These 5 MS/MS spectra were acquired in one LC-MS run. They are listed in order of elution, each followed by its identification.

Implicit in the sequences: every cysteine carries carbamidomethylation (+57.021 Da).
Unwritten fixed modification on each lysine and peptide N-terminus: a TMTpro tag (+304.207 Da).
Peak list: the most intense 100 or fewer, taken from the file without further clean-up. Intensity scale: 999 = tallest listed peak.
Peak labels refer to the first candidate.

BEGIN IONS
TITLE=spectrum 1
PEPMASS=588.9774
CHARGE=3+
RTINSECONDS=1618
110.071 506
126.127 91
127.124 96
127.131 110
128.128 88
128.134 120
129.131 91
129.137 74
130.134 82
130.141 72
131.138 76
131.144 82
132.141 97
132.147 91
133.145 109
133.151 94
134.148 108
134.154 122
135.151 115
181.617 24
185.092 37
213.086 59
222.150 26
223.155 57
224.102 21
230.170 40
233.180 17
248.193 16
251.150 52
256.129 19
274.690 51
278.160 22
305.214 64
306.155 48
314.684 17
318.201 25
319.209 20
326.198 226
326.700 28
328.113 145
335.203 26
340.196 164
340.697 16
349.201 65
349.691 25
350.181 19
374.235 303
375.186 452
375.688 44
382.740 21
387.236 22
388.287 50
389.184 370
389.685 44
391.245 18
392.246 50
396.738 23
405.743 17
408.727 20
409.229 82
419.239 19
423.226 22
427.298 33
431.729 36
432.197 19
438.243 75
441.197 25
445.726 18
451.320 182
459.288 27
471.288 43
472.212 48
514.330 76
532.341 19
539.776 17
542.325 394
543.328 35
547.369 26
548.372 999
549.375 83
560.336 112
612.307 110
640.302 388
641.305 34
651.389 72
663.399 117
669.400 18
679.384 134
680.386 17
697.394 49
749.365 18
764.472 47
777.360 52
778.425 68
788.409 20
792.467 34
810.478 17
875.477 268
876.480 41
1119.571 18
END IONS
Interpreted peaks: 451.320 [y1]; 548.372 [y2]; 274.690 [y2++]; 663.399 [y3]; 778.425 [y4]; 875.477 [y5]; 438.243 [y5++]; 472.212 [b1]; 640.302 [b3]; 777.360 [b4]; 389.184 [b4++]; 445.726 [b5++]; 471.288 [b2-H3PO4]; 542.325 [b3-H3PO4]; 679.384 [b4-H3PO4]; 340.196 [b4-H3PO4++]; 792.467 [b5-H3PO4]; 396.738 [b5-H3PO4++]; 1119.571 [b8-H3PO4]; 612.307 [a3]; 749.365 [a4]; 185.092 [PD-CO internal]; 213.086 [PD internal]; 223.155 [HL-CO internal]; 251.150 [HL internal]; 306.155 [PAH internal]; 328.113 [PDD internal]; 419.239 [PAHL internal]; 441.197 [LPDD internal]; 110.071 [Imm-H]; 305.214 [whole tag]; 126.127 [tag reporter]; 127.124 [tag reporter]; 127.131 [tag reporter]; 128.128 [tag reporter]; 128.134 [tag reporter]; 129.131 [tag reporter]; 129.137 [tag reporter]; 130.134 [tag reporter]; 130.141 [tag reporter]; 131.138 [tag reporter]; 131.144 [tag reporter]; 132.141 [tag reporter]; 132.147 [tag reporter]; 133.145 [tag reporter]; 133.151 [tag reporter]; 134.148 [tag reporter]; 134.154 [tag reporter]; 135.151 [tag reporter]; 340.697 [b4-H3PO4++ isotope]; 389.685 [b4++ isotope]; 543.328 [b3-H3PO4 isotope]; 549.375 [y2 isotope]; 641.305 [b3 isotope]; 680.386 [b4-H3PO4 isotope]; 876.480 [y5 isotope]
Likeliest peptide: S[+79.9663]PAHLPDDPK
Confidence: 99%
Next best: n/a
Intensity explained: 74%
Species: Homo sapiens
Precursor neutral mass: 1763.910 Da
Order not fixed by the main ion series: P2-A3

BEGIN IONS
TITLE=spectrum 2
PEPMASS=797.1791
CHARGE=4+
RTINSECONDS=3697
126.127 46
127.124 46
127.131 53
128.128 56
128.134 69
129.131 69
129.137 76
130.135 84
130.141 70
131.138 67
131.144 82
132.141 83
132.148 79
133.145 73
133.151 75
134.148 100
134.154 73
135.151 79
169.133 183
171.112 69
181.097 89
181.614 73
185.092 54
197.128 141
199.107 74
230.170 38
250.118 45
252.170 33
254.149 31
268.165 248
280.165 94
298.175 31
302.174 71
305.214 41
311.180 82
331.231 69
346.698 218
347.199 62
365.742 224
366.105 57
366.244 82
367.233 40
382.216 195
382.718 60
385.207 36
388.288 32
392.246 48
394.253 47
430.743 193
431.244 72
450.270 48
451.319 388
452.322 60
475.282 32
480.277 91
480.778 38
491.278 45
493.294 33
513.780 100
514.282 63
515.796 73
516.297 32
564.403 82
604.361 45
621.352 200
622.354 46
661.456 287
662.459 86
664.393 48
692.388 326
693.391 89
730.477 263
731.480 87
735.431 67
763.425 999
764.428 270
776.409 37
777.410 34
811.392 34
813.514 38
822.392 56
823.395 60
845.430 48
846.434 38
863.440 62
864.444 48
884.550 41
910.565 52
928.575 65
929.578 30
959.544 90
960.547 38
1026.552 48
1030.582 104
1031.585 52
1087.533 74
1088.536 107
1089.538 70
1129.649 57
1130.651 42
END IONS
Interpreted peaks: 451.319 [y1]; 564.403 [y2]; 661.456 [y3]; 331.231 [y3++]; 1026.552 [y6]; 513.780 [y6++]; 392.246 [b1]; 493.294 [b2]; 621.352 [b3]; 692.388 [b4]; 763.425 [b5]; 959.544 [b7]; 1030.582 [b8]; 1129.649 [b9]; 730.477 [y4-H3PO4]; 365.742 [y4-H3PO4++]; 928.575 [y6-H3PO4]; 475.282 [b2-H2O]; 664.393 [a4]; 735.431 [a5]; 169.133 [PV-CO internal]; 171.112 [VA internal]; 181.097 [TP-H2O internal]; 197.128 [PV internal]; 199.107 [TP internal]; 268.165 [APV internal]; 280.165 [PTV-H2O internal]; 298.175 [PTV internal]; 366.105 [PTS[+79.9663] internal]; 367.233 [PVAV internal]; 385.207 [PTVS internal]; 305.214 [whole tag]; 126.127 [tag reporter]; 127.124 [tag reporter]; 127.131 [tag reporter]; 128.128 [tag reporter]; 128.134 [tag reporter]; 129.131 [tag reporter]; 129.137 [tag reporter]; 130.135 [tag reporter]; 130.141 [tag reporter]; 131.138 [tag reporter]; 131.144 [tag reporter]; 132.141 [tag reporter]; 132.148 [tag reporter]; 133.145 [tag reporter]; 133.151 [tag reporter]; 134.148 [tag reporter]; 134.154 [tag reporter]; 135.151 [tag reporter]; 366.244 [y4-H3PO4++ isotope]; 452.322 [y1 isotope]; 514.282 [y6++ isotope]; 622.354 [b3 isotope]; 662.459 [y3 isotope]; 693.391 [b4 isotope]; 731.480 [y4-H3PO4 isotope]; 764.428 [b5 isotope]; 929.578 [y6-H3PO4 isotope]; 960.547 [b7 isotope]; 1031.585 [b8 isotope]; 1130.651 [b9 isotope]
Likeliest peptide: STQAAPVAVTTPTVSSGQATPTS[+79.9663]PIK
Confidence: 99%
Next best: n/a
Intensity explained: 73%
Species: Homo sapiens
Precursor neutral mass: 3184.687 Da
Order not fixed by the main ion series: P6-V7, T10-T20, P21-S23

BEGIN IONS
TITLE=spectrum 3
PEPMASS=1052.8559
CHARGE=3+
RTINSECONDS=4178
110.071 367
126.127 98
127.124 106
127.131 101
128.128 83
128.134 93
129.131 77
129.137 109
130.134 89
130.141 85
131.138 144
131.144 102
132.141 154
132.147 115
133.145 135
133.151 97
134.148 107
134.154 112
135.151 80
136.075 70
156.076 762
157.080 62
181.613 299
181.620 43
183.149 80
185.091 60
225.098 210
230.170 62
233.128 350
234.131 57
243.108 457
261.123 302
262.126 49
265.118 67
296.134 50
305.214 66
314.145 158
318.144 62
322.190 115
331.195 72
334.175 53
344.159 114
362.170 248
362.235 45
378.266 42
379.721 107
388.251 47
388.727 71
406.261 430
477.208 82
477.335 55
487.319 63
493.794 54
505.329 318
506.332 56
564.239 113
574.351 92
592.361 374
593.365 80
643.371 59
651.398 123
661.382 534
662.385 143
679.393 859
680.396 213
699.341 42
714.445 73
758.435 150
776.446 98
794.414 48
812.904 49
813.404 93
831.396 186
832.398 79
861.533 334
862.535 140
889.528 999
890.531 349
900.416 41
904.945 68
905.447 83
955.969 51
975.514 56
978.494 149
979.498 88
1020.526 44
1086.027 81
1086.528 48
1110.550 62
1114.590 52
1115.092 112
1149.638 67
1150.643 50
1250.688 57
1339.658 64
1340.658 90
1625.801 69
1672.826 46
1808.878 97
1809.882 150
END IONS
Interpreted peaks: 156.076 [y1]; 243.108 [y2]; 314.145 [y3]; 477.208 [y4]; 564.239 [y5]; 831.396 [y8]; 406.261 [b1]; 505.329 [b2]; 592.361 [b3]; 679.393 [b4]; 776.446 [b5]; 889.528 [b6]; 1149.638 [b8]; 1250.688 [b9]; 225.098 [y2-H2O]; 296.134 [y3-H2O]; 900.416 [y9-H3PO4]; 1110.550 [y11-H3PO4]; 812.904 [y16-H3PO4++]; 1808.878 [y18-H3PO4]; 904.945 [y18-H3PO4++]; 487.319 [b2-H2O]; 574.351 [b3-H2O]; 661.382 [b4-H2O]; 758.435 [b5-H2O]; 1114.590 [b19-H3PO4++]; 378.266 [a1]; 477.335 [a2]; 651.398 [a4]; 861.533 [a6]; 185.091 [SP internal]; 233.128 [PY-CO internal]; 261.123 [PY internal]; 265.118 [YT internal]; 344.159 [PYT-H2O internal]; 362.170 [PYT internal]; 110.071 [Imm-H]; 136.075 [Imm-Y]; 305.214 [whole tag]; 126.127 [tag reporter]; 127.124 [tag reporter]; 127.131 [tag reporter]; 128.128 [tag reporter]; 128.134 [tag reporter]; 129.131 [tag reporter]; 129.137 [tag reporter]; 130.134 [tag reporter]; 130.141 [tag reporter]; 131.138 [tag reporter]; 131.144 [tag reporter]; 132.141 [tag reporter]; 132.147 [tag reporter]; 133.145 [tag reporter]; 133.151 [tag reporter]; 134.148 [tag reporter]; 134.154 [tag reporter]; 135.151 [tag reporter]; 157.080 [y1 isotope]; 234.131 [PY-CO internal isotope]; 262.126 [PY internal isotope]; 506.332 [b2 isotope]; 593.365 [b3 isotope]; 662.385 [b4-H2O isotope]; 680.396 [b4 isotope]; 813.404 [y16-H3PO4++ isotope]; 832.398 [y8 isotope]; 862.535 [a6 isotope]; 890.531 [b6 isotope]; 905.447 [y18-H3PO4++ isotope]; 1115.092 [b19-H3PO4++ isotope]; 1150.643 [b8 isotope]; 1809.882 [y18-H3PO4 isotope]
Likeliest peptide: TVSSPIPYTPSPSSSRPIS[+79.9663]PGLSYASH
Confidence: 85%
Next best: TVSSPIPYTPSPSSS[+79.9663]RPISPGLSYASH 5%
The doubt is over which residue is modified.
Intensity explained: 85%
Species: Homo sapiens
Precursor neutral mass: 3155.546 Da
Order not fixed by the main ion series: P7-Y8, P10-S19, P20-L22

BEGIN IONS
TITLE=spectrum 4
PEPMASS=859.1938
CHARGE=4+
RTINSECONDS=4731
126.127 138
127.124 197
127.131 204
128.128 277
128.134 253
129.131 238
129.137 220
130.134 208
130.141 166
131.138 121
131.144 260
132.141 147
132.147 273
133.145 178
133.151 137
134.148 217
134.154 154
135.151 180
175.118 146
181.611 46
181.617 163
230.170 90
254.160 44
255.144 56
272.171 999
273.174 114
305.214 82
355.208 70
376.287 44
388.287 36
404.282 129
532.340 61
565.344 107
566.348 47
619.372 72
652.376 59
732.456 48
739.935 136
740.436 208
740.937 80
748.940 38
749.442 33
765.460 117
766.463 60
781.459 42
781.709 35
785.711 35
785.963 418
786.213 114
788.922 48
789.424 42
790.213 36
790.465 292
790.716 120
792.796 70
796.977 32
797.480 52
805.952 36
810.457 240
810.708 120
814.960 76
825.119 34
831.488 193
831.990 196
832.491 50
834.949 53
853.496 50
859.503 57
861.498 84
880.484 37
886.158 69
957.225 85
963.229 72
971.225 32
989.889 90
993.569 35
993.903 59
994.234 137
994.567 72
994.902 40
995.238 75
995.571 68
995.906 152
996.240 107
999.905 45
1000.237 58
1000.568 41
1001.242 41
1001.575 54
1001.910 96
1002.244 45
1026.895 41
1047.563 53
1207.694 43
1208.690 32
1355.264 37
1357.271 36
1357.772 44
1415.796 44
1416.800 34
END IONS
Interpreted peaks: 175.118 [y1]; 272.171 [y2]; 404.282 [b1]; 532.340 [b2]; 619.372 [b3]; 732.456 [b4]; 861.498 [b5]; 1047.563 [b7]; 740.436 [b8++]; 796.977 [b9++]; 880.484 [b10++]; 254.160 [y2-H2O]; 255.144 [y2-NH3]; 355.208 [y3-H3PO4]; 565.344 [y5-H3PO4]; 652.376 [y6-H3PO4]; 765.460 [y7-H3PO4]; 788.922 [y11-H3PO4++]; 831.488 [b10-H3PO4++]; 376.287 [a1]; 305.214 [whole tag]; 126.127 [tag reporter]; 127.124 [tag reporter]; 127.131 [tag reporter]; 128.128 [tag reporter]; 128.134 [tag reporter]; 129.131 [tag reporter]; 129.137 [tag reporter]; 130.134 [tag reporter]; 130.141 [tag reporter]; 131.138 [tag reporter]; 131.144 [tag reporter]; 132.141 [tag reporter]; 132.147 [tag reporter]; 133.145 [tag reporter]; 133.151 [tag reporter]; 134.148 [tag reporter]; 134.154 [tag reporter]; 135.151 [tag reporter]; 273.174 [y2 isotope]; 566.348 [y5-H3PO4 isotope]; 740.937 [b8++ isotope]; 766.463 [y7-H3PO4 isotope]; 789.424 [y11-H3PO4++ isotope]; 797.480 [b9++ isotope]; 831.990 [b10-H3PO4++ isotope]; 832.491 [b10-H3PO4++ 2nd isotope]
Likeliest peptide: VQSLEGEKLS[+79.9663]PKS[+79.9663]DISPLT[+79.9663]PR
Confidence: 98%
Next best: n/a
Intensity explained: 62%
Species: Homo sapiens
Precursor neutral mass: 3432.746 Da
Order not fixed by the main ion series: G6-E7, P11-T19

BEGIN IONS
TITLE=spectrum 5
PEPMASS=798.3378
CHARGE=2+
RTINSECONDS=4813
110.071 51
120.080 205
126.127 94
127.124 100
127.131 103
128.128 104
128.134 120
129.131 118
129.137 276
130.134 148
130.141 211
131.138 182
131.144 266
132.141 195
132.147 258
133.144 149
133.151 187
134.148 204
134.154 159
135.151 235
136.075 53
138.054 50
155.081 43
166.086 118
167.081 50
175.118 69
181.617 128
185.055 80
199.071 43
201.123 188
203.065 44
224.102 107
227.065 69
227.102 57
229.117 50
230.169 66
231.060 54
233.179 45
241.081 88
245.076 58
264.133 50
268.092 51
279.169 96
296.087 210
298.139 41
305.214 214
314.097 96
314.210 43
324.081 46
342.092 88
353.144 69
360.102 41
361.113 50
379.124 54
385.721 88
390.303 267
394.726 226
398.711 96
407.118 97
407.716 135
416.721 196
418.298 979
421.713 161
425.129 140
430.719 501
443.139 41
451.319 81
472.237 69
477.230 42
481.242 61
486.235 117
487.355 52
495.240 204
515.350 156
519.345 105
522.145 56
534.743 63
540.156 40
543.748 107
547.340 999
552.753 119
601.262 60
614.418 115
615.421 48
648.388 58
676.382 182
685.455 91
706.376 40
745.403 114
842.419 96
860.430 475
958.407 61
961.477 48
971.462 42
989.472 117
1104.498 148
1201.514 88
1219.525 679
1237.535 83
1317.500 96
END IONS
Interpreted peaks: 166.086 [y1]; 279.169 [y2]; 418.298 [b1]; 547.340 [b2]; 676.382 [b3]; 958.407 [b5]; 1317.500 [b8]; 745.403 [b4-H3PO4]; 860.430 [b5-H3PO4]; 989.472 [b6-H3PO4]; 1104.498 [b7-H3PO4]; 1219.525 [b8-H3PO4]; 390.303 [a1]; 519.345 [a2]; 648.388 [a3]; 201.123 [DL-CO internal]; 203.065 [DD-CO internal]; 227.065 [DE-H2O internal]; 229.117 [DL internal]; 231.060 [DD internal]; 245.076 [DE internal]; 342.092 [DED-H2O internal]; 360.102 [DED internal]; 120.080 [Imm-F]; 305.214 [whole tag]; 126.127 [tag reporter]; 127.124 [tag reporter]; 127.131 [tag reporter]; 128.128 [tag reporter]; 128.134 [tag reporter]; 129.131 [tag reporter]; 129.137 [tag reporter]; 130.134 [tag reporter]; 130.141 [tag reporter]; 131.138 [tag reporter]; 131.144 [tag reporter]; 132.141 [tag reporter]; 132.147 [tag reporter]; 133.144 [tag reporter]; 133.151 [tag reporter]; 134.148 [tag reporter]; 134.154 [tag reporter]; 135.151 [tag reporter]
Likeliest peptide: LEES[+79.9663]DEDDLF
Confidence: 99%
Next best: n/a
Intensity explained: 62%
Species: Homo sapiens
Precursor neutral mass: 1594.661 Da
Order not fixed by the main ion series: S4-D5, E6-D8

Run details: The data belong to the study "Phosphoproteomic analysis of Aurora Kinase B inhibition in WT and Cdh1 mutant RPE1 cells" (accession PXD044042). The sample originates from Homo sapiens. The study asks how inhibition of Aurora kinase B with barasertib changes protein phosphorylation in wild-type and Cdh1 mutant RPE1 cells. Conditions were multiplexed with TMT16 labelling, and phosphopeptides were enriched and analysed; both runs hold the pooled labelled mix. Recorded for this sample: strain: RPE1; material: cells; tmt mix: wild type and Cdh1 mutant, barasertib and untreated. Digestion protease: trypsin. Setup: Orbitrap Eclipse, HCD.